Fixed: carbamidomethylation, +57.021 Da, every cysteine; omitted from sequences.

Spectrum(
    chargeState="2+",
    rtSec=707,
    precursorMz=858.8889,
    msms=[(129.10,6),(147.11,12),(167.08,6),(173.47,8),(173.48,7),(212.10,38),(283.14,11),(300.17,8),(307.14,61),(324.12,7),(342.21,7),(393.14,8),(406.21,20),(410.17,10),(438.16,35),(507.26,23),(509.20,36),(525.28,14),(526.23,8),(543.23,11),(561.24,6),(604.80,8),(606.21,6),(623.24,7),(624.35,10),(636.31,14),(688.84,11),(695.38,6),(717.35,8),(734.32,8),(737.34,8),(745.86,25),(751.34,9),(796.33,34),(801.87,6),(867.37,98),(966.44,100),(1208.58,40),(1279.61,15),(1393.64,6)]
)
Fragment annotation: 129.10: y1-H2O, 147.11: y1, 212.10: int. PN, 283.14: int. PNA, 307.14: y2, 324.12: b3, 342.21: int. K[GG]V, 406.21: y3, 410.17: a4, 438.16: b4, 507.26: y4, 509.20: b5, 525.28: int. PNAK[GG], 604.80: y9(2+), 624.35: int. PNAK[GG]V, 734.32: b6-NH3, 737.34: y12-NH3(2+), 745.86: y12(2+), 751.34: b6, 796.33: y6, 867.37: y7, 966.44: y8, 1208.58: y9, 1279.61: y10
Potential peptides:
#1 [Gln->pyro-Glu]-QDPNAK[GG]VACETVCK, near certain
Precursor error: +1.5 ppm; Bond coverage: 11 of 13; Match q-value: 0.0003; Species: Mus musculus

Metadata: This one is from Mus musculus. Sample details: material: liver tissue; health: normal tissue. The protease here was trypsin. Mass spectrometer Orbitrap Fusion, fragmentation HCD.